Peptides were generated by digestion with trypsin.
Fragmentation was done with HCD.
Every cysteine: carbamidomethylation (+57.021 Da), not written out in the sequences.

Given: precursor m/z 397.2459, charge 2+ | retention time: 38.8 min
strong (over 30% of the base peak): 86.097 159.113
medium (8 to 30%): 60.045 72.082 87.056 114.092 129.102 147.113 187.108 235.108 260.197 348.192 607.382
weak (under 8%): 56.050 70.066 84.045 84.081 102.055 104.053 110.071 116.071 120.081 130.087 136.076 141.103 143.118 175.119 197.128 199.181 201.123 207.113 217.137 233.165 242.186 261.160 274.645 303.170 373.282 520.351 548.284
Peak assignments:
60.045	a1
72.082	V immonium
84.081	K-NH3 immonium
86.097	L/I immonium
120.081	F immonium
129.102	y1-H2O
130.087	y1-NH3
147.113	y1
159.113	a2
187.108	b2
207.113	SF-CO internal
233.165	FI-CO internal
235.108	SF internal
242.186	y2-H2O
260.197	y2
261.160	FI internal
348.192	SFI internal
373.282	y3
520.351	y4
607.382	y5
Putative peptide: SVSFILK, probability 50%; else SVSFLLK, probability 50%
The I/L forms fit the peaks equally well.
Precursor neutral mass: 792.477 Da